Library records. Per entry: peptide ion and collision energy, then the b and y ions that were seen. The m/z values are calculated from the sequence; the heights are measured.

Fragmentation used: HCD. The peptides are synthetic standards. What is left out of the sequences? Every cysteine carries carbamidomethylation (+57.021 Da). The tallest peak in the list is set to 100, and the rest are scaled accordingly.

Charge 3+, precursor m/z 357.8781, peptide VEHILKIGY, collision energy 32
182.081 100 y1
183.592 4 b3++
229.118 3 b2
239.103 81 y2
352.187 31 y3
353.729 4 y6++
366.177 68 b3
422.258 75 y7++
479.261 12 b4
480.282 93 y4
486.779 10 y8++
592.345 4 b5
593.366 71 y5
706.450 37 y6
843.509 1 y7

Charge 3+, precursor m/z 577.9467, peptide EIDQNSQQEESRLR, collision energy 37
175.119 26 y1
243.134 4 b2
266.172 9 y4++
288.203 8 y2
330.693 8 y5++
395.214 9 y6++
444.304 1 y3
459.244 15 y7++
523.273 16 y8++
531.336 12 y4
566.789 63 y9++
623.810 77 y10++
660.379 6 y5
687.840 57 y11++
745.353 100 y12++
789.421 4 y6
801.895 4 y13++
917.480 4 y7

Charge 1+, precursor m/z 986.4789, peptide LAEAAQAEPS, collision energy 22
106.050 1 y1
185.128 1 b2
203.103 2 y2
314.171 2 b3
332.145 1 y3
385.208 5 b4
403.182 1 y4
456.245 9 b5
531.241 7 y5
584.304 27 b6
602.278 3 y6
655.341 34 b7
784.384 100 b8
802.358 1 y8
873.395 1 y9
881.436 2 b9

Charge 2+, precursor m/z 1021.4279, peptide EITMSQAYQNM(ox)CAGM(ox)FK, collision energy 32
147.113 9 y1
243.134 39 b2
294.181 29 y2
344.182 90 b3
441.217 23 y3
475.222 16 b4
498.238 73 y4
562.254 9 b5
569.275 42 y5
641.257 8 y10++
690.313 17 b6
729.306 54 y6
761.350 38 b7
784.321 6 y13++
876.341 43 y7
990.384 100 y8
1118.443 65 y9
1281.506 83 y10
1352.543 53 y11
1567.634 21 y13

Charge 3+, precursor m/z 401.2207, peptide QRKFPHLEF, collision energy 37
166.086 100 y1
280.669 3 b4++
285.167 13 b2
329.195 4 b5++
397.725 85 b6++
413.262 17 b3
454.267 8 b7++
545.272 3 y4
560.330 15 b4
642.325 2 y5
657.383 7 b5
794.442 8 b6

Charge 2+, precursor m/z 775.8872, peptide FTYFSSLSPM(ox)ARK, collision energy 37
147.113 7 y1
249.123 81 b2
303.214 8 y2
353.189 2 y6++
374.251 14 y3
412.187 23 b3
453.247 4 y8++
496.763 7 y9++
521.286 2 y4
559.255 3 b4
570.298 10 y10++
618.339 71 y5
651.829 4 y11++
705.371 87 y6
818.455 37 y7
905.487 50 y8
992.519 100 y9
1139.588 45 y10
1302.651 12 y11

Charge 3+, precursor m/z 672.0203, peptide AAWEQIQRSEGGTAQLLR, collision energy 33
143.081 8 b2
175.119 15 y1
288.203 4 y2
329.161 12 b3
401.287 4 y3
458.203 4 b4
529.346 5 y4
586.262 3 b5
594.328 20 y11++
600.383 9 y5
658.357 33 y12++
699.346 3 b6
701.430 5 y6
714.900 48 y13++
758.452 7 y7
778.929 82 y14++
815.473 33 y8
843.450 100 y15++
936.490 40 y16++
944.516 5 y9
972.008 4 y17++
1031.548 9 y10

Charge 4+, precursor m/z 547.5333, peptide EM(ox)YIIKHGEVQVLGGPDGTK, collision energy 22
147.113 1 y1
259.134 5 y5++
277.085 2 b2
287.645 3 y6++
305.182 2 y3
316.156 4 y7++
372.698 11 y8++
420.209 1 y4
422.232 1 y9++
440.149 1 b3
448.892 11 b11+++
481.915 8 b12+++
517.262 6 y5
519.610 2 b13+++
553.233 1 b4
557.624 1 b15+++
574.283 10 y6
608.805 2 b10++
631.305 100 y7
647.324 1 b18+++
666.317 1 b5
672.834 36 b11++
697.357 2 y14++
722.369 72 b12++
744.389 16 y8
778.911 3 b13++
807.421 1 b14++
835.932 1 b15++
843.457 3 y9

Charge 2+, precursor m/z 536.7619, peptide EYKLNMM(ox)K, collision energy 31
147.113 42 y1
293.113 3 b2
294.148 31 y2
390.709 45 y6++
425.189 24 y3
472.241 45 y7++
534.292 8 b4
539.232 68 y4
648.335 6 b5
652.316 100 y5
779.376 6 b6
780.411 58 y6
926.411 6 b7

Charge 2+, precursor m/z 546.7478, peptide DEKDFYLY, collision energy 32
182.081 100 y1
245.077 5 b2
295.165 19 y2
373.172 7 b3
488.199 23 b4
635.267 26 b5
798.330 54 b6
848.419 6 y6
911.415 14 b7

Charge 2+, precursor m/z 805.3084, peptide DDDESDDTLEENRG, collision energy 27
231.061 30 b2
232.140 15 y2
346.088 57 b3
346.183 21 y3
475.131 22 b4
475.226 52 y4
604.269 100 y5
717.353 51 y6
818.400 39 y7
893.264 20 b8
933.427 32 y8
1048.454 47 y9
1135.486 78 y10
1264.529 19 y11

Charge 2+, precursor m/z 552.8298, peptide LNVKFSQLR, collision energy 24
175.119 8 y1
228.134 74 b2
288.203 3 y2
327.203 32 b3
389.732 12 y6++
416.262 4 y3
439.266 45 y7++
455.298 6 b4
496.288 45 y8++
503.294 31 y4
602.366 12 b5
650.362 100 y5
689.398 3 b6
778.457 64 y6
817.457 1 b7
877.525 27 y7
930.541 3 b8

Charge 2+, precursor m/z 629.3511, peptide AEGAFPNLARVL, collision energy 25
132.102 1 y1
201.087 11 b2
231.170 2 y2
258.108 14 b3
329.146 20 b4
387.271 4 y3
391.748 15 y7++
458.309 7 y4
465.282 16 y8++
476.214 20 b5
500.801 1 y9++
514.270 3 b10++
529.311 3 y10++
563.804 4 b11++
571.393 2 y5
573.267 1 b6
593.833 2 y11++
685.436 3 y6
687.310 1 b7
782.488 100 y7
800.394 2 b8
871.431 1 b9
929.557 22 y8
1000.594 2 y9
1027.532 2 b10
1057.615 12 y10
1126.600 1 b11

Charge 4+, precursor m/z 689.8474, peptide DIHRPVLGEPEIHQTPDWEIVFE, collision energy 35
148.060 41 y1
229.118 13 b2
240.138 1 b6+++
295.129 100 y2
359.703 2 b6++
366.177 2 b3
394.197 5 y3
416.245 3 b7++
444.756 2 b8++
509.277 13 b9++
522.278 5 b4
541.286 3 b14+++
557.804 2 b10++
574.969 2 b15+++
622.325 4 b11++
645.662 15 b17+++
707.689 14 b18+++
718.399 2 b6
747.397 4 b13++
750.703 11 b19+++
811.426 10 b14++
831.484 3 b7
861.950 21 b15++
888.505 1 b8
910.476 1 b16++
967.990 36 b17++
1017.548 7 b9
1061.029 24 b18++
1118.052 1 y19++
1125.551 52 b19++
1182.093 7 b20++
1231.627 1 b21++
1243.643 2 b11
1356.727 2 b12